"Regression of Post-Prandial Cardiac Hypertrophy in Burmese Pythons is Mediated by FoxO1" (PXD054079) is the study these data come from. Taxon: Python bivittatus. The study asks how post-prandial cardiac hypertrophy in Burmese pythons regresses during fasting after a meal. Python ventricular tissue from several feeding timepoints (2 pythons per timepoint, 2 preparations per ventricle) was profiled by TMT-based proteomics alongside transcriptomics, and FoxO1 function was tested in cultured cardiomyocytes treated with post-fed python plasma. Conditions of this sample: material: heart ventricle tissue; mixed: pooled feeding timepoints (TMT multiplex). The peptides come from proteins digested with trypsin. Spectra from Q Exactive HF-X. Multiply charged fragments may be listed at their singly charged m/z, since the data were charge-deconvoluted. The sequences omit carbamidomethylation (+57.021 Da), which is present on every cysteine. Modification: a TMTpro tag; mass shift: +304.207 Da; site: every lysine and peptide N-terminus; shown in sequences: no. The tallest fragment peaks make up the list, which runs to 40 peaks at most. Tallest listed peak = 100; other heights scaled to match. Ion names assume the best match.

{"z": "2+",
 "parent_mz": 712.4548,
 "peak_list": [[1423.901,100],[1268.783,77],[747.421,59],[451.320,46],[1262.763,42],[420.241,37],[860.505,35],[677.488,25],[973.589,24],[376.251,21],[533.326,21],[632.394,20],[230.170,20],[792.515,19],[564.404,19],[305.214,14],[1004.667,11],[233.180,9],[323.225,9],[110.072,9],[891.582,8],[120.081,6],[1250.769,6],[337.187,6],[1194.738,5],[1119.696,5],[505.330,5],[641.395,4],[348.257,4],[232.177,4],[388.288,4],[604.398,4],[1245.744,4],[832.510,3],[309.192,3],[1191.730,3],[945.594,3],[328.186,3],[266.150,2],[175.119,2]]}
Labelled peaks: 451.320: y(1), 564.404: y(2), 677.488: y(3), 792.515: y(4), 891.582: y(5), 1004.667: y(6), 420.241: b(1), 533.326: b(2), 632.394: b(3), 747.421: b(4), 860.505: b(5), 973.589: b(6), 505.330: a(2), 604.398: a(3), 832.510: a(5), 945.594: a(6), 1423.901: parent, 328.186: int LVD, 305.214: tag ion
Candidate: DLVDLIK - 0.99
PTMs: only the fixed ones
Share of listed intensity explained: 65%
Protein: Sister chromatid cohesion protein PDS5 homolog B (PDS5B, A0A9F2Q3E2)
Residues: 508-514
Observed mass: 1422.895 Da